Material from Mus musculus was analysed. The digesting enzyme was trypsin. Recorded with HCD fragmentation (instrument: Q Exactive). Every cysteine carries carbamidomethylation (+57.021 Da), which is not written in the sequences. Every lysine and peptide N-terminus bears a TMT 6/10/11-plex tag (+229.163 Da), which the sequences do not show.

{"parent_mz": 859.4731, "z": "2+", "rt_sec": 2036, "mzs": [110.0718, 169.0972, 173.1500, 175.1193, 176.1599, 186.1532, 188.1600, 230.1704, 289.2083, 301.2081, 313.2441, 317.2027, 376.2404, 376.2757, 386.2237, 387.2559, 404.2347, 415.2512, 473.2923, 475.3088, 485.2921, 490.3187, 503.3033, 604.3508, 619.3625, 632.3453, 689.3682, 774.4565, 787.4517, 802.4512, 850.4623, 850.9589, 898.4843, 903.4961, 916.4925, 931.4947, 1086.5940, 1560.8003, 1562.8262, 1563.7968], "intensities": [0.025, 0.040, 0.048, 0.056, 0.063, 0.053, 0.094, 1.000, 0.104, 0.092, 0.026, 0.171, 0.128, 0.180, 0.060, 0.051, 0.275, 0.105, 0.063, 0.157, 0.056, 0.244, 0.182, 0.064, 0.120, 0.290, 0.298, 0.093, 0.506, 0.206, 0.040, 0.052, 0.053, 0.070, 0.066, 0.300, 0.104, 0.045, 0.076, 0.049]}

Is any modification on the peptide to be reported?
No.

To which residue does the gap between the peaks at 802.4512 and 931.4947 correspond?
They sit 129.0435 apart, and that matches glutamate (E) (residue mass 129.0426).

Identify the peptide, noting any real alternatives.
SSVEGLEPAENK
Est. probability: 99%

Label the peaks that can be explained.
internal-PA at 169.0972 | tag ion at 230.1704 | a1 at 289.2083 | b1 at 317.2027 | a2 at 376.2404 | y1 at 376.2757 | b2-H2O at 386.2237 | b2 at 404.2347 | y2-NH3 at 473.2923 | a3 at 475.3088 | b3-H2O at 485.2921 | y2 at 490.3187 | b3 at 503.3033 | a4 at 604.3508 | y3 at 619.3625 | b4 at 632.3453 | b5 at 689.3682 | a6 at 774.4565 | y5 at 787.4517 | b6 at 802.4512 | parent-H2O^2+ at 850.4623 | parent-NH3^2+ at 850.9589 | y6-H2O at 898.4843 | a7 at 903.4961 | y6 at 916.4925 | b7 at 931.4947 | y8 at 1086.5940

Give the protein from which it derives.
Signal recognition particle 14 kDa protein (Srp14, P16254), residues 44 to 55.

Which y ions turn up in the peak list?
y1, y2, y3, y5, y6 and y8.

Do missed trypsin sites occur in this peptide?
Missed cleavages: none.

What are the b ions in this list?
b1, b2, b3, b4, b5, b6 and b7.